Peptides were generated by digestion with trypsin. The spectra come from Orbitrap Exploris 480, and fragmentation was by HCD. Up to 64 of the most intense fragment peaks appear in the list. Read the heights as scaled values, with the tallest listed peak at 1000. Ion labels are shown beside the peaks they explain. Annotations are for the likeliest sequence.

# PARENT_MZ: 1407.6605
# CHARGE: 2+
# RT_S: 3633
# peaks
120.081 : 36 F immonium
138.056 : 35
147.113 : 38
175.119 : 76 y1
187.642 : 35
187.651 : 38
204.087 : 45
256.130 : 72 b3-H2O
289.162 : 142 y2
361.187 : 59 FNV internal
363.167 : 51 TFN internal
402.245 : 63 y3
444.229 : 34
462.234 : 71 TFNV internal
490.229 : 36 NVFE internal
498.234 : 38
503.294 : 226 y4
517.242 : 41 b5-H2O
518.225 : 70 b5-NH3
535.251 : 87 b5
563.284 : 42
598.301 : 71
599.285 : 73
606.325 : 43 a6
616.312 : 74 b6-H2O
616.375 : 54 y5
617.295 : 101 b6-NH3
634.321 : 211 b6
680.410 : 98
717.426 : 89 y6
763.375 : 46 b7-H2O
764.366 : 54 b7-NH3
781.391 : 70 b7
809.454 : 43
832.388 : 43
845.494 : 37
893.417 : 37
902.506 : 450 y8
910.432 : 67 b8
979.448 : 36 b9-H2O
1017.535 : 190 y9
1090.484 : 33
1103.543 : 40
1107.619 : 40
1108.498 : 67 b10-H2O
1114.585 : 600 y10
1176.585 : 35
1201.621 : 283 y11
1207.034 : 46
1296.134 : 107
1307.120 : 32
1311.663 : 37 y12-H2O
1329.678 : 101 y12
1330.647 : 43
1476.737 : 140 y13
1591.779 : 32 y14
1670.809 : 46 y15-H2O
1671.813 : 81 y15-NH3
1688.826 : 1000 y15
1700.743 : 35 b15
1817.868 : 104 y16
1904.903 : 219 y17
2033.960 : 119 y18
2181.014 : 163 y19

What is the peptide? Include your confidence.
ATTFNVFESQ[+0.9840]PDFQSPN[+0.9840]GQTITINR
Match confidence: 99%

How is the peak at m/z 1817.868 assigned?
The peak at m/z 1817.868 belongs to y16, i.e. the last 16 residues (QPDFQSPNGQTITINR), charge 1+.

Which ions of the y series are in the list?
y1, y2, y3, y4, y5, y6, y8, y9, y10, y11, y12, y13, y14, y15, y16, y17, y18 and y19.

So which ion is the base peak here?
Ion: y15. m/z: 1688.826. Corresponds to the last 15 residues (PDFQSPNGQTITINR), charge 1+.